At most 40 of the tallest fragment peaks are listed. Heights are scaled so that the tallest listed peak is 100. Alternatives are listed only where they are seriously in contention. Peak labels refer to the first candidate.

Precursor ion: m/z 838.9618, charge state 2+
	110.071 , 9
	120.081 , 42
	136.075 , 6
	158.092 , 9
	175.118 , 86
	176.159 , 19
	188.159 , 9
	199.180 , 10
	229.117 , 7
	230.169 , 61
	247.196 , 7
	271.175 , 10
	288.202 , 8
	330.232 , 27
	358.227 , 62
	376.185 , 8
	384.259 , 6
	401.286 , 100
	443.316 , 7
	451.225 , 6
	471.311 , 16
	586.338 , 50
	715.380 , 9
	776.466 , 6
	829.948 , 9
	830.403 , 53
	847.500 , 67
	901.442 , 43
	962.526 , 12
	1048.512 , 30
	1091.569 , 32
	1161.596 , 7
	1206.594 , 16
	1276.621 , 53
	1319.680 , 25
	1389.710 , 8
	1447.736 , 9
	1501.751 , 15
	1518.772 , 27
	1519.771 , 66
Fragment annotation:
175.118: y1
288.202: y2
401.286: y3
776.466: y6
847.500: y7
962.526: y8
1091.569: y9
1206.594: y10
1319.680: y11
358.227: b1
471.311: b2
586.338: b3
715.380: b4
830.403: b5
901.442: b6
1048.512: b7
1161.596: b8
1276.621: b9
1389.710: b10
158.092: y1-NH3
271.175: y2-NH3
384.259: y3-NH3
330.232: a1
443.316: a2
829.948: prec-H2O^2
229.117: int. LD
376.185: int. FLD
120.081: F immonium
230.169: intact tag
Ranked matches:
1. [+229.1629]-QLDEDAFLDLIR | probable
Chemical formula: C72[13C]4H122N17[15N]O24
Matched intensity: 82%
Bond coverage: 11 of 11
Stretches of unproven order: none

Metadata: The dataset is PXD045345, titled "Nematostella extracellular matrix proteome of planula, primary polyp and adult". Species: Nematostella vectensis. Experimental condition: material: decellularized mesoglea (extracellular matrix). Cleavage enzyme: trypsin. Run on Q Exactive.